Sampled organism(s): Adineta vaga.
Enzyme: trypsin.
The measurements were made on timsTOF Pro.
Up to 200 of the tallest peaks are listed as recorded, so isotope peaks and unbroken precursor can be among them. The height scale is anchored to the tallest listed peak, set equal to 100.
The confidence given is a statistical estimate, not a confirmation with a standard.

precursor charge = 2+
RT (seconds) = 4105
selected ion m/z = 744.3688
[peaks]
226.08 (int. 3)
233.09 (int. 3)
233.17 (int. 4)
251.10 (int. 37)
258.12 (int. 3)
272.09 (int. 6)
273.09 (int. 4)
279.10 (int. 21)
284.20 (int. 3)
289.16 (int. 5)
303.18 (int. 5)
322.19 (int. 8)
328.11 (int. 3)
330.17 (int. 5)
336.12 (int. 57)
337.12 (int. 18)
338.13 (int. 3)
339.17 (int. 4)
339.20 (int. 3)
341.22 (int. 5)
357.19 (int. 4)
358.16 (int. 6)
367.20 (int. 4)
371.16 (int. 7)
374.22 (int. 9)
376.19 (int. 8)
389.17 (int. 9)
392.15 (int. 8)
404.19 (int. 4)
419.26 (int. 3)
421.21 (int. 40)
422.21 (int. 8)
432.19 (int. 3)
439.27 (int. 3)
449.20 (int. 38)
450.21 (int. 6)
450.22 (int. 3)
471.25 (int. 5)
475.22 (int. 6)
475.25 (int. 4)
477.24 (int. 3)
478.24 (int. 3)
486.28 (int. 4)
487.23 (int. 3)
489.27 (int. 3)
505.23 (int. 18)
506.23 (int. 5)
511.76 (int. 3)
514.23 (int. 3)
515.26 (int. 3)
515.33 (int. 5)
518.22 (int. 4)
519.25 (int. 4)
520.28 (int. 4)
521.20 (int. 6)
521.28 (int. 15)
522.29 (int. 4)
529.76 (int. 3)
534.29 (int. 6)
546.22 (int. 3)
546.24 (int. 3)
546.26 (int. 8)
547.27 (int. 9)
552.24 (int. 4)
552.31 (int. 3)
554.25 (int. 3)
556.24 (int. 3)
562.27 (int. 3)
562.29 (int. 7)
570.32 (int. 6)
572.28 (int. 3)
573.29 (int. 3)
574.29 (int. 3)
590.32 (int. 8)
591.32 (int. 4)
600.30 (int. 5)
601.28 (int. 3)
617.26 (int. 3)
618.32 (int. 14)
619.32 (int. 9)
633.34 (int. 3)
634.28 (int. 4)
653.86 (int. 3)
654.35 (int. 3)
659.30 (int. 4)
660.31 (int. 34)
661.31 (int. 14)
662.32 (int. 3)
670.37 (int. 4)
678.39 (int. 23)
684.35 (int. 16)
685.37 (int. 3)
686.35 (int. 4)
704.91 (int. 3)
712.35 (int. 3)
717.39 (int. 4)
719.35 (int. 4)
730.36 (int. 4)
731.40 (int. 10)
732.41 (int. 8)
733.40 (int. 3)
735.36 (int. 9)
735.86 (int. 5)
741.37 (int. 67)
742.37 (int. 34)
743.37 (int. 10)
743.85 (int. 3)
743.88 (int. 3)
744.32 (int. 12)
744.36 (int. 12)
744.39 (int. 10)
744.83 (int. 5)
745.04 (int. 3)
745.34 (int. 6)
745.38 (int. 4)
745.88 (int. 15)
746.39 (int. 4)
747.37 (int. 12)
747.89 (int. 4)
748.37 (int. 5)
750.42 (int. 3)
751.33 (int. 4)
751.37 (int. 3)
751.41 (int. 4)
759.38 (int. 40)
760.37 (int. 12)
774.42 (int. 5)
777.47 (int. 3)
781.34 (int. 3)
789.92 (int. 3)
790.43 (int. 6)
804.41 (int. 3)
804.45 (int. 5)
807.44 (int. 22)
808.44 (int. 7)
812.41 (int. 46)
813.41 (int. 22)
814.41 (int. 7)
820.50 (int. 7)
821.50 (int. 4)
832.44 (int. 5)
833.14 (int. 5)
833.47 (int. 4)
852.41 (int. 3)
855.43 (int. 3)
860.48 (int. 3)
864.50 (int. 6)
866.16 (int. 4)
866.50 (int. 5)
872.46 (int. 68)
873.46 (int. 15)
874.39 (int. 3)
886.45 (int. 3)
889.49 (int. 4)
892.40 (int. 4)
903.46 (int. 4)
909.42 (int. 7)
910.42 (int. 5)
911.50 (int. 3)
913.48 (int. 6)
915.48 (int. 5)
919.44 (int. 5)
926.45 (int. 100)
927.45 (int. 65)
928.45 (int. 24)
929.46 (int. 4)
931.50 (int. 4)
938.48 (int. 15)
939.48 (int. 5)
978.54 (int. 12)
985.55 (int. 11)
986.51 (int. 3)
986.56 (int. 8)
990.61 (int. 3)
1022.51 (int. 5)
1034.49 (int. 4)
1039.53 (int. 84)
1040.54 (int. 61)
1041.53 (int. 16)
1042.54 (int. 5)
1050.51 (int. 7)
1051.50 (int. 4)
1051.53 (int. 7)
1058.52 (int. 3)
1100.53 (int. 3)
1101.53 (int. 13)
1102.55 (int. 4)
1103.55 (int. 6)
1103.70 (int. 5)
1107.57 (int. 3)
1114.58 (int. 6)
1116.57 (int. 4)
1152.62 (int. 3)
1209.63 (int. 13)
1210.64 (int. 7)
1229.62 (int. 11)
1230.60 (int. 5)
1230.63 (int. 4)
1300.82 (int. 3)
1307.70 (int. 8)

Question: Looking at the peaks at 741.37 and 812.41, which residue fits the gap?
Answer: The gap comes to 71.04. The residue that fits is alanine (A), residue mass 71.04.

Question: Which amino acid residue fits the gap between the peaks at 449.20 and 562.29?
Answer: Measured gap 113.09 versus residue mass 113.08: a match to leucine or isoleucine (L/I).

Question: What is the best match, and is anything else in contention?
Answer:
#1 DYGIINAGYFAQR, 99%

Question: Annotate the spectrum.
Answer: 303.18 (y2) | 374.22 (y3) | 521.28 (y4) | 684.35 (y5) | 741.37 (y6) | 812.41 (y7) | 926.45 (y8) | 1039.53 (y9) | 520.28 (y9++) | 1152.62 (y10) | 1209.63 (y11) | 279.10 (b2) | 336.12 (b3) | 449.20 (b4) | 562.29 (b5) | 747.37 (b7) | 357.19 (y3-NH3) | 909.42 (y8-NH3) | 1022.51 (y9-NH3) | 511.76 (y9-NH3++) | 659.30 (b6-NH3) | 251.10 (a2) | 421.21 (a4) | 534.29 (a5) | 735.36 (p-H2O++) | 284.20 (int. GII) | 341.22 (int. IIN) | 337.12 (b3 M+1) | 338.13 (b3 M+2) | 422.21 (a4 M+1) | 450.21 (b4 M+1) | 522.29 (y4 M+1) | 735.86 (p-H2O++ M+1) | 742.37 (y6 M+1) | 743.37 (y6 M+2) | 748.37 (b7 M+1) | 813.41 (y7 M+1) | 814.41 (y7 M+2) | 910.42 (y8-NH3 M+1) | 927.45 (y8 M+1) | 928.45 (y8 M+2) | 929.46 (y8 M+3) | 1040.54 (y9 M+1) | 1041.53 (y9 M+2) | 1042.54 (y9 M+3) | 1210.64 (y11 M+1)

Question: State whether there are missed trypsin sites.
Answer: None present.

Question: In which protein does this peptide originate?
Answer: Pyruvate dehydrogenase phosphatase regulatory subunit, mitochondrial (XAT740_LOCUS22543, A0A814UVU0, Adineta ricciae), residues 788 to 800; the same sequence is also encoded elsewhere (other genes: 16).

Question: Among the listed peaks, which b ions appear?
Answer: b2, b3, b4, b5 and b7.

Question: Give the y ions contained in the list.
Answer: y2, y3, y4, y5, y6, y7, y8, y9, y10 and y11.